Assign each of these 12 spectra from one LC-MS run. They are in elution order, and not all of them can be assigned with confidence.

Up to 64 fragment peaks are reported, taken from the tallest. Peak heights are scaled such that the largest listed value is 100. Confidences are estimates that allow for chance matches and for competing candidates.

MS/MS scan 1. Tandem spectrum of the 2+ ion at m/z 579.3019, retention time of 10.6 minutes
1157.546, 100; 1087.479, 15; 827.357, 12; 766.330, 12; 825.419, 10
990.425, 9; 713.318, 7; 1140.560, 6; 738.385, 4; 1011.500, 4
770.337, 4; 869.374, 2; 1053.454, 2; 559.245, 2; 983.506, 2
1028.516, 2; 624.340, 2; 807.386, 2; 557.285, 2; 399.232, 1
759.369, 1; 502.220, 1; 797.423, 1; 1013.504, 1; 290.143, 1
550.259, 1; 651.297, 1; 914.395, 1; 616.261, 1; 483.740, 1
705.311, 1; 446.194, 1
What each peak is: 825.419 b7 | 738.385 b6 | 1011.500 b8 | 983.506 y8-H2O | 624.340 b5 | 399.232 b3 | 759.369 y6 | 797.423 a7
Best candidate: RLEPQNSWK, probable, 85%

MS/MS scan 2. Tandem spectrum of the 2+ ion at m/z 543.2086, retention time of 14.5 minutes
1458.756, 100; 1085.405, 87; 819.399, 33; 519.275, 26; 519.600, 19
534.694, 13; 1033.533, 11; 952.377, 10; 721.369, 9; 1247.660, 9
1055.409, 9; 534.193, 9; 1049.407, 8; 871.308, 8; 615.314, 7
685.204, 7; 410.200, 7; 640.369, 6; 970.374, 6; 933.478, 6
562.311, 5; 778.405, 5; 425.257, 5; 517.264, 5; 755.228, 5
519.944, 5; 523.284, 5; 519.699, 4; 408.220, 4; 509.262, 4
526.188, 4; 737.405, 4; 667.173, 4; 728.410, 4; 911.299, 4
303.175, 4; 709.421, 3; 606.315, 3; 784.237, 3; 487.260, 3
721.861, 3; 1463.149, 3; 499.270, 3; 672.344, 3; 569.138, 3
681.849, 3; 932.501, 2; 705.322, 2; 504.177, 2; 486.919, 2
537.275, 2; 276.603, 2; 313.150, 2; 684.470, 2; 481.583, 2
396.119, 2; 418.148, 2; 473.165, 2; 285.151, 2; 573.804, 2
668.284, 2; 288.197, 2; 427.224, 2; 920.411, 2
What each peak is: 1085.405 precursor | 534.694 precursor-NH3++ | 534.193 precursor-H2O++ | 871.308 y7 | 685.204 y5 | 970.374 y8 | 517.264 y4 | 911.299 b8 | 303.175 y2 | 569.138 b5
Best candidate: DVSVDDVQR plus an iron(III) ion in place of three protons (+52.911 Da), site not determined, uncertain, 40%

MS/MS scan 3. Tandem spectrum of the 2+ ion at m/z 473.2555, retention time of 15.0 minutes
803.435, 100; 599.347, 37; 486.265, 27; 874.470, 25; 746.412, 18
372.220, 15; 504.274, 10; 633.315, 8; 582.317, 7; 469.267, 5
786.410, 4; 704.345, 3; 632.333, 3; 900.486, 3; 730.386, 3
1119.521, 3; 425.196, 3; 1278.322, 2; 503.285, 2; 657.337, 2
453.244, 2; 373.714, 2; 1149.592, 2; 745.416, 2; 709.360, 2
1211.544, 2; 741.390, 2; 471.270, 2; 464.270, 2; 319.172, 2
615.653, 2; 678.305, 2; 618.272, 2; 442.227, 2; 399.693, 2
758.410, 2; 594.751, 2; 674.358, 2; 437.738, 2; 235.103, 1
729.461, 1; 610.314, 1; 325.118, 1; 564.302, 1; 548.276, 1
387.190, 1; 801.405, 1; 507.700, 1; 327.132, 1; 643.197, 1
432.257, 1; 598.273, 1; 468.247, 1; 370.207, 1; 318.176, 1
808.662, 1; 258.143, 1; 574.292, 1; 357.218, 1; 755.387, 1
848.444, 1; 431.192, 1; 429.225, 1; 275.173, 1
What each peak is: 803.435 y7 | 599.347 y5 | 486.265 y4 | 874.470 y8 | 746.412 y6 | 372.220 y3 | 582.317 y5-NH3 | 786.410 y7-NH3 | 453.244 int(LNPQ) | 373.714 y6++ | 437.738 y8++ | 318.176 int(GFL) | 258.143 y2-NH3 | 574.292 b6 | 429.225 y8-NH3++ | 275.173 y2
Best candidate: AAGFLNPQK, secure, 99%

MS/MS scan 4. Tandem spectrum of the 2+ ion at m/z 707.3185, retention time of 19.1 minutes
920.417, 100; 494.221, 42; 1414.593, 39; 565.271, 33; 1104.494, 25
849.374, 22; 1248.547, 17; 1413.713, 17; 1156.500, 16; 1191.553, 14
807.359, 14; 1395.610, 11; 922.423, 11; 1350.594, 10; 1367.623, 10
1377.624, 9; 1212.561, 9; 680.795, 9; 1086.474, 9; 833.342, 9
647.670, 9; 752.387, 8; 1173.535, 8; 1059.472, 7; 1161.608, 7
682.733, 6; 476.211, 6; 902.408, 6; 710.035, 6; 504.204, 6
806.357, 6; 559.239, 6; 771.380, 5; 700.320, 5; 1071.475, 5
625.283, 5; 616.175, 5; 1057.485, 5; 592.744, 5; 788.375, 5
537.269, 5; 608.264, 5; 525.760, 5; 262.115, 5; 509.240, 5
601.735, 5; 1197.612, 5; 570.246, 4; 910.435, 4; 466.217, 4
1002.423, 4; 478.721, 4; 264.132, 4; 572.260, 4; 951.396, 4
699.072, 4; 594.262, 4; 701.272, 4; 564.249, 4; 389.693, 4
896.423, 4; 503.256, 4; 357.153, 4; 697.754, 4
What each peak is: 920.417 b9 | 494.221 y5 | 565.271 b5 | 1104.494 b11 | 849.374 y9 | 1248.547 b13 | 1191.553 b12 | 1173.535 b12-H2O | 476.211 y5-H2O | 902.408 b9-H2O | 1057.485 y11 | 788.375 b8-H2O | 608.264 y6 | 509.240 b10++
Best candidate: DIQHAPGSNPSSGF, uncertain, 60%; or DIQAHPGSNPSSGF, outside chance, 35%
These differ by one swap of neighbours.

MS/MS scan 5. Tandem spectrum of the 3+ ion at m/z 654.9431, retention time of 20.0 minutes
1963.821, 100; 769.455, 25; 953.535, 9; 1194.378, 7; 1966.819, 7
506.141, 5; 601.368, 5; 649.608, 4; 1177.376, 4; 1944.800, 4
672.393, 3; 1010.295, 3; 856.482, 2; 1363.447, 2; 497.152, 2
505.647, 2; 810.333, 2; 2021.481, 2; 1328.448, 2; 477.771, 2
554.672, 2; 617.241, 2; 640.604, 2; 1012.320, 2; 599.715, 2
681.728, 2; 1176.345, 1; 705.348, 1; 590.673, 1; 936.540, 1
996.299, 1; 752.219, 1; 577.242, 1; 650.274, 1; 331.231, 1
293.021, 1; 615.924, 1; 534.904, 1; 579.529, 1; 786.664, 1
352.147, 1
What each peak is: 769.455 y9 | 953.535 y11 | 1194.378 b11 | 601.368 y7 | 672.393 y8 | 1010.295 b9 | 856.482 y10 | 1176.345 b11-H2O | 752.219 b7 | 331.231 y3
Best candidate: TGGEPQEEEPSPAGGVGALK with an iron(III) ion in place of three protons (+52.911 Da); the site is not settled, uncertain, 40%

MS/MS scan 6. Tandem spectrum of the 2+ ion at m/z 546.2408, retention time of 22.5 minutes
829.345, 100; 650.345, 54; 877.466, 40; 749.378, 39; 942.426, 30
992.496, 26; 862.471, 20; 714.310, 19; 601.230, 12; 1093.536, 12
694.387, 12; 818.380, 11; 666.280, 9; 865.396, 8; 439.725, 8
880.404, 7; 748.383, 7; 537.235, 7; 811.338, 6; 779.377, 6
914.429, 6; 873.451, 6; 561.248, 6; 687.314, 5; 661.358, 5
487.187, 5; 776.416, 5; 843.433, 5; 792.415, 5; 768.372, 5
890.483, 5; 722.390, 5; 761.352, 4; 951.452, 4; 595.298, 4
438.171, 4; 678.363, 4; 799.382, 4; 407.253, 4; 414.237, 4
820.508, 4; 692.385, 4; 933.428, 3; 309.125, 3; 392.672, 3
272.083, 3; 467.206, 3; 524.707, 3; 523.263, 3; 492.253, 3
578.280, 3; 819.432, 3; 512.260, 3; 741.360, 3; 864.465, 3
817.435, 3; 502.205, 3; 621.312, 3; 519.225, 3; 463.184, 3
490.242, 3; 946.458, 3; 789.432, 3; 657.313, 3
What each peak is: 829.345 b7 | 942.426 b8 | 714.310 b6 | 601.230 b5 | 537.235 precursor-H2O++ | 811.338 b7-H2O | 914.429 a8 | 487.187 b4 | 438.171 int(EGHN) | 799.382 y7
Best candidate: YEGHNIDIM, secure, 99%

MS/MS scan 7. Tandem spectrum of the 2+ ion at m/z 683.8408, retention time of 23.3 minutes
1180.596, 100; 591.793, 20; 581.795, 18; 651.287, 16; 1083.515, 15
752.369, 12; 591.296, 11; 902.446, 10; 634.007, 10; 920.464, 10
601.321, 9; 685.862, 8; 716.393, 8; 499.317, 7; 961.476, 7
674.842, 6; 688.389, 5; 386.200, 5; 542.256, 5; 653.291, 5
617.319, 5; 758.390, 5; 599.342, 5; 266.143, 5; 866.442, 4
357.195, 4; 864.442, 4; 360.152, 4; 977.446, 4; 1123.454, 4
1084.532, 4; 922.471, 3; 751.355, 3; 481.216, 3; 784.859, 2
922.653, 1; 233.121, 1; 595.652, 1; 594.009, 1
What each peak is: 1180.596 y12 | 581.795 y12-H2O++ | 651.287 y7 | 1083.515 y11 | 902.446 y10-H2O | 920.464 y10 | 716.393 b7 | 961.476 b10 | 674.842 precursor-H2O++ | 542.256 y11++ | 617.319 b6 | 266.143 b3-H2O
Best candidate: VSPYGLVSASSDGK, favoured, 80%

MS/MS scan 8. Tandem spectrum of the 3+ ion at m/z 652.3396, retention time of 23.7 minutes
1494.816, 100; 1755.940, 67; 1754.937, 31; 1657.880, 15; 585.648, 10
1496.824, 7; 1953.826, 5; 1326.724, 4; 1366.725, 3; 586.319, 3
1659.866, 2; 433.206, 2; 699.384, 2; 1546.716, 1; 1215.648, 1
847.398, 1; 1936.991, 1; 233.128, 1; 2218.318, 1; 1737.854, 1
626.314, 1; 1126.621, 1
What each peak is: 1494.816 y15 | 1754.937 y17 | 1657.880 y16 | 585.648 y17+++ | 1326.724 y13 | 699.384 y14++ | 1126.621 y11
Best candidate: AEPYPAISPTRPELSAAGK, probable, 90%

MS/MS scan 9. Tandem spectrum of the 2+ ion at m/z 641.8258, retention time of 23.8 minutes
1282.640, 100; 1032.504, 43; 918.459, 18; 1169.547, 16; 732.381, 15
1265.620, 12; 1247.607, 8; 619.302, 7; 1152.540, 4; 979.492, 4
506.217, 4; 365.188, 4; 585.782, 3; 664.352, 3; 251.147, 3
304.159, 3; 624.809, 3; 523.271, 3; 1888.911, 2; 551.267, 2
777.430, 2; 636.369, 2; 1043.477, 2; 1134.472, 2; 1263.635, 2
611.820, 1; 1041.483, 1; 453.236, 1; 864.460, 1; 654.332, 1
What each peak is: 1282.640 precursor | 1032.504 y8 | 918.459 y7 | 1169.547 y9 | 732.381 y6 | 619.302 y5 | 1152.540 y9-NH3 | 979.492 b8 | 506.217 y4 | 365.188 b3 | 664.352 b5 | 251.147 b2 | 304.159 y2 | 523.271 a4 | 551.267 b4 | 777.430 b6 | 864.460 b7
Best candidate: LHNWLLSDER, secure, 99%

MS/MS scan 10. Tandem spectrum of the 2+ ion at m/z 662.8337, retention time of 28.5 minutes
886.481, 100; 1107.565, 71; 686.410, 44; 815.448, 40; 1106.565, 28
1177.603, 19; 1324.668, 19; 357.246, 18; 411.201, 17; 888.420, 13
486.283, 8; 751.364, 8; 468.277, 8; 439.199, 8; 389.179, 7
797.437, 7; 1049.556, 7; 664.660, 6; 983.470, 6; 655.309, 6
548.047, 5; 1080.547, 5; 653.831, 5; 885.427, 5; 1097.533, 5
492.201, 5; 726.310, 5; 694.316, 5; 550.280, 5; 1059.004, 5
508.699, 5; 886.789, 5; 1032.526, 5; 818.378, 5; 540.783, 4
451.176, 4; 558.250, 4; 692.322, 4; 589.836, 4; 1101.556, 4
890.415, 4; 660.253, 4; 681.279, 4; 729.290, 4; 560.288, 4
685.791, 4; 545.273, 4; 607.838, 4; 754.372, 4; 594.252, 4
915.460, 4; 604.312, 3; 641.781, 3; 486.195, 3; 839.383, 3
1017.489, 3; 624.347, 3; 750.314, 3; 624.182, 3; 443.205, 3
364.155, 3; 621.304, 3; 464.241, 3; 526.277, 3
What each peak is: 886.481 y8 | 686.410 y6 | 815.448 y7 | 1106.565 y10 | 1177.603 y11 | 1324.668 precursor | 357.246 y3 | 411.201 a4 | 486.283 y4 | 468.277 y4-H2O | 439.199 b4 | 797.437 y7-H2O | 1049.556 y9 | 653.831 precursor-H2O++ | 726.310 b7 | 1032.526 y9-NH3 | 451.176 int(YAES) | 545.273 y10-NH3++ | 839.383 b8
Best candidate: FAGYAESIEPLK, secure, 99%

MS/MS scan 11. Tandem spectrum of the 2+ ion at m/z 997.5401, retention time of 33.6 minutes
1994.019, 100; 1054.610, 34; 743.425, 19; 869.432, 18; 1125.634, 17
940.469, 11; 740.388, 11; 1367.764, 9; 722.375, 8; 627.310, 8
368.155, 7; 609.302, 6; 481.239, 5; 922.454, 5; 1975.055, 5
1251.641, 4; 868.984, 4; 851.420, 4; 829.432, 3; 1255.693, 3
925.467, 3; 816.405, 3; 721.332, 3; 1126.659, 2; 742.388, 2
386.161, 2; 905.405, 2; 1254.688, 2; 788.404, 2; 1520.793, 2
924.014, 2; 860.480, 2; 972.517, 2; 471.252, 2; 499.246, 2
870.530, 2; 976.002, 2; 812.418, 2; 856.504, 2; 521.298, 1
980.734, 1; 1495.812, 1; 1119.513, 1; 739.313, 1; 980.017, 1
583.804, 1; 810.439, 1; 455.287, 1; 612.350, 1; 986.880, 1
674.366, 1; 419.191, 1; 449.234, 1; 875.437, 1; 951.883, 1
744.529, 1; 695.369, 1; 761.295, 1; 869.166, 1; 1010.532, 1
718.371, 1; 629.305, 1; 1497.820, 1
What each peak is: 1054.610 y10 | 743.425 y7 | 869.432 b7 | 1125.634 y11 | 940.469 b8 | 740.388 b6 | 1367.764 y13 | 722.375 b6-H2O | 627.310 b5 | 368.155 b3-H2O | 609.302 b5-H2O | 481.239 b4-H2O | 922.454 b8-H2O | 1251.641 b11 | 868.984 y16++ | 851.420 b7-H2O | 1255.693 y12 isotope | 386.161 b3 | 1254.688 y12 | 1520.793 b14 | 924.014 y17-H2O++ | 860.480 y16-NH3++ | 471.252 a4 | 499.246 b4 | 856.504 y8 | 1495.812 y14
Best candidate: EQQLQLEAPTLPATEVVK, secure, 99%

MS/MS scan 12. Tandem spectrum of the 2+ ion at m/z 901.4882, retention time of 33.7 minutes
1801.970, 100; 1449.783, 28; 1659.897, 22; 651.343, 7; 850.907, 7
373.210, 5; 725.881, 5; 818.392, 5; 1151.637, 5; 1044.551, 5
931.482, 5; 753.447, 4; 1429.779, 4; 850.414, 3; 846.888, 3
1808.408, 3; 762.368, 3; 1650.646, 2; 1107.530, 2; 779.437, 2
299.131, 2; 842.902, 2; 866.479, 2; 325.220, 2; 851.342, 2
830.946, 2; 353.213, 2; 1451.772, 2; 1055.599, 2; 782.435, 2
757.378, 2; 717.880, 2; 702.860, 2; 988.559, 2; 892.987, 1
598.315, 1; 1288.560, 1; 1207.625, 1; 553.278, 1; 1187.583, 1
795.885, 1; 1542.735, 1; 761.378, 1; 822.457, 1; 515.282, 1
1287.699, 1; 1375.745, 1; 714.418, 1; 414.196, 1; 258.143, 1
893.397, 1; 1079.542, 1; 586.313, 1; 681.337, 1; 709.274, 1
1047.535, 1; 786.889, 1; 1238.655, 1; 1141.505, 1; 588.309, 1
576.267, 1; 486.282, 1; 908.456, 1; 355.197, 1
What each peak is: 1801.970 precursor | 1449.783 y14 | 1659.897 y16 | 651.343 b7 | 373.210 y3 | 1151.637 y11 | 753.447 y7 | 1429.779 b15 | 299.131 int(PNS) | 325.220 a4 | 353.213 b4 | 892.987 precursor-NH3++ | 258.143 y2-H2O | 1238.655 y12 | 355.197 y3-H2O
Best candidate: AAPLPNSPGPFPVAIPEK, probable, 90%

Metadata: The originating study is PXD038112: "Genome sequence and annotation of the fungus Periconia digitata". Material from Periconia digitata was analysed. Sample conditions: strain: Y3 (CNCM I-4278); material: mycelium. enzyme=trypsin. Note that the instrument was timsTOF Pro.